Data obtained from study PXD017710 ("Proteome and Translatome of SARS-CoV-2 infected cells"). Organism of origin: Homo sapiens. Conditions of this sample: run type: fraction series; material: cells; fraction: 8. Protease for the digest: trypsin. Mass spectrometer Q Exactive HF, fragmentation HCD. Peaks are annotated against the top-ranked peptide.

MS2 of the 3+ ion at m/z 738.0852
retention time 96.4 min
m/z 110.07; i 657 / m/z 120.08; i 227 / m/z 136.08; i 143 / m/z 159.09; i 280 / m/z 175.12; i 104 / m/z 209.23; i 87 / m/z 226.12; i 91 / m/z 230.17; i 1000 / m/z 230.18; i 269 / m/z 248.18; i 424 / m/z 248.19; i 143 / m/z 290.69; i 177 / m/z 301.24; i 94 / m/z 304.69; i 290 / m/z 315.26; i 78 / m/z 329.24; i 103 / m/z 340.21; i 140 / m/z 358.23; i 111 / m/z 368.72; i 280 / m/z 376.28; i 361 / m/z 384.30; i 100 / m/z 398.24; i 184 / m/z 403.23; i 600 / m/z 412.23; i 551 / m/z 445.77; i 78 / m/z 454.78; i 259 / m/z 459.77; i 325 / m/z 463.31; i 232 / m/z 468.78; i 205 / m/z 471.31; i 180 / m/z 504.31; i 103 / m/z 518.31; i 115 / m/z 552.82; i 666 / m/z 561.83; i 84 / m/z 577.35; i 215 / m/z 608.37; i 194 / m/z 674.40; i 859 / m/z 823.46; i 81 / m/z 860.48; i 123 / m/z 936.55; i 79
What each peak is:
376.28	y1 +K(+229.16)
463.31	y2 +S
577.35	y3 +N
674.40	y4 +P
860.48	y5 +W
358.23	b1 +(+229.16)-Q
471.31	b2 +L
608.37	b3 +H
304.69	b3++
340.21	b4++ +A
368.72	b5++ +G
823.46	b6 +S
412.23	b6++
936.55	b7 +L
468.78	b7++
518.31	b8++ +V
561.83	b9++ +S
403.23	b6-H2O++
459.77	b7-H2O++
552.82	b9-H2O++
110.07	imm H
159.09	imm W
230.17	tag ion
Best match: (+229.16)-QLHAGSLVSVMWPNSK(+229.16), probability 0.99
Formula: C94[13C]8H164N24[15N]2O26S | Cleavages seen: 14 of 15 | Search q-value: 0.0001 | Protein: Mitofusin-2 (MFN2, O95140) | Protein positions: 172-187 | Neutral mass: 2211.234 Da | Order not shown by the fragments: V10-M11